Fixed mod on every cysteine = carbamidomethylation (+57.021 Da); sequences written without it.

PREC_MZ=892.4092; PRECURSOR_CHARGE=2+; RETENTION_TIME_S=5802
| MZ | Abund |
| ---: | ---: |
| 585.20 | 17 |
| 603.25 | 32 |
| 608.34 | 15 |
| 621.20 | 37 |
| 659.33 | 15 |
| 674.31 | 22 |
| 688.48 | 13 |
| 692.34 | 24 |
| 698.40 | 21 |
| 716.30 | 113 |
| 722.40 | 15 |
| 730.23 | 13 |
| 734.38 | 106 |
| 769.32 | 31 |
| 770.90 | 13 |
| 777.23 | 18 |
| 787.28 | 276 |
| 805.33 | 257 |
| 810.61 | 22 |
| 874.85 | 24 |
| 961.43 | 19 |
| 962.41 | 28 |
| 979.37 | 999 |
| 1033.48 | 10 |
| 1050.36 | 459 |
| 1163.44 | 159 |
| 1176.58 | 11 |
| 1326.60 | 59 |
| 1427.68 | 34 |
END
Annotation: 979.37 y8 | 1050.36 y9 | 1163.44 y10 | 1326.60 y11 | 1427.68 y12 | 621.20 b6 | 734.38 b7 | 805.33 b8 | 1176.58 b11 | 962.41 y8-NH3 | 603.25 b6-H2O | 716.30 b7-H2O | 787.28 b8-H2O
Candidates, best first:
#1 GSVITYIAPCNGDCTR 99%
Mass error: +0.5 ppm
Intensity explained: 90%
Backbone bonds with an ion: 6 of 15
Observed mass: 1782.804 Da
Order not fixed by the main ion series: G1-I4, P9-N11, G12-R16

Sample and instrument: organism=Verticillium longisporum. Sample details: strain: Vl43; material: culture supernatant (exoproteome); medium: simulated xylem medium; time: 4 days in test medium after 4 days pre-culture. The sample was digested using trypsin. Measured on LTQ Orbitrap Velos (CID). Expect fragment mass errors of up to 0.5 m/z.